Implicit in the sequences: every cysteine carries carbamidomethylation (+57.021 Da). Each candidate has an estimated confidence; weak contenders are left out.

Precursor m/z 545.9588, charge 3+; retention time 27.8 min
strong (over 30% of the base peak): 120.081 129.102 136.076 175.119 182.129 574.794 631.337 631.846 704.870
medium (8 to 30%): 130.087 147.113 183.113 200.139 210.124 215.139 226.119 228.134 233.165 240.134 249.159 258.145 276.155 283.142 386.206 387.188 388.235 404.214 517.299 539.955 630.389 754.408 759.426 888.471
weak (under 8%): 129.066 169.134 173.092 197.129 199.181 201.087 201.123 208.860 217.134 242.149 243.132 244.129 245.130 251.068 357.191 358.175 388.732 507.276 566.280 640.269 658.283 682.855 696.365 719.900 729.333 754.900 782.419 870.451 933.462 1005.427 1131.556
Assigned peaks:
  175.119 y1
  388.235 y6^2
  574.794 y10^2
  631.337 y11^2
  704.870 y12^2
  754.408 y13^2
  228.134 b2
  1131.556 y10-NH3
  566.280 y10-NH3^2
  210.124 b2-H2O
  357.191 b3-H2O
  358.175 b3-NH3
  200.139 a2
  539.955 parent-H2O^3
  169.134 int(PV-CO)
  197.129 int(PV)
  120.081 F immonium
Proposed peptides:
* QVFIGNSDRFTPVR	90%
Chemical formula: C73H114N22O21; Bonds covered: 6 of 13; Neutral mass: 1634.855 Da

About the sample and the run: The sample under study is from Pocillopora acuta. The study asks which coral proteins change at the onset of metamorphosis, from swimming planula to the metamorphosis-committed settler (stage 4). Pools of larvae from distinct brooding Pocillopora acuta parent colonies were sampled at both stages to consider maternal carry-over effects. Sample conditions: material: whole larvae (pool of 10); time: planula larva. Digestion protease: trypsin. The mass spectrometer used was Q Exactive HF, with HCD as the fragmentation method.